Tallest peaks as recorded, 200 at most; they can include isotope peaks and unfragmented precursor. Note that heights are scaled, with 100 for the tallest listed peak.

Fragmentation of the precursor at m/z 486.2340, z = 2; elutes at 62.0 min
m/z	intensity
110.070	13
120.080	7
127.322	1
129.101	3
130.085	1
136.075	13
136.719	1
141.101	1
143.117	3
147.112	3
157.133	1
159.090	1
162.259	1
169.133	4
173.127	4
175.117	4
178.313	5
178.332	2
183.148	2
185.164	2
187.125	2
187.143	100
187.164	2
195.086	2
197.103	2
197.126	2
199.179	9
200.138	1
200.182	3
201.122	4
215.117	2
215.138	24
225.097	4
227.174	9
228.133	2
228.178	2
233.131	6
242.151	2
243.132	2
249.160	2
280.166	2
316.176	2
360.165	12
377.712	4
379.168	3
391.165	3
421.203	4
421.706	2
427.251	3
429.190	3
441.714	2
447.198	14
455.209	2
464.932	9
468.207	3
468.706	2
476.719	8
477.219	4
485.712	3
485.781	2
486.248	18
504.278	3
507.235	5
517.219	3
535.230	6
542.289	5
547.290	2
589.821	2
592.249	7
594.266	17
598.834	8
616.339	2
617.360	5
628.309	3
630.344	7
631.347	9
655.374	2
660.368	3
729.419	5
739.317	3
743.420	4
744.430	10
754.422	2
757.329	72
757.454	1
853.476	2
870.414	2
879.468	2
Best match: TLYFSHGF (confident)
PTMs: none | Theoretical neutral mass: 970.4549 Da | Error: -1.5 ppm | Intensity explained: 54% | Bonds covered: 5 of 7 | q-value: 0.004 | Neutral mass: 970.453 Da | Peptide ends: one end was not made by the enzyme | Stretches of unproven order: H6-F8
Identified fragments: 110.070 imm. H, 120.080 imm. F, 136.075 imm. Y, 187.143 a2, 195.086 int(HG), 197.103 int(SH-CO), 197.126 b2-H2O, 215.138 b2, 225.097 int(SH), 360.165 y3, 379.168 y6^2+, 429.190 y4-H2O, 447.198 y4, 535.230 int(YFSH), 594.266 y5, 739.317 y6-H2O, 757.329 y6, 870.414 y7

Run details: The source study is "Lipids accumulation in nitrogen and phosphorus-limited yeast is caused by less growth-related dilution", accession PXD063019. The study covers Yarrowia lipolytica and Rhodotorula toruloides. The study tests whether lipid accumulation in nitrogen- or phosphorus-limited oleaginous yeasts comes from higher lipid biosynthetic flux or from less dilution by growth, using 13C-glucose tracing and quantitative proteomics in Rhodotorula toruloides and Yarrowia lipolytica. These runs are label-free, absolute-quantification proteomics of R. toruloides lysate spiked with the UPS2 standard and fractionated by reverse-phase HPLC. Sample conditions: strain: IFO0880; material: cells; method: label-free data-dependent acquisition, Orbitrap Fusion Lumos. The sample was digested using trypsin. Frag. method: HCD.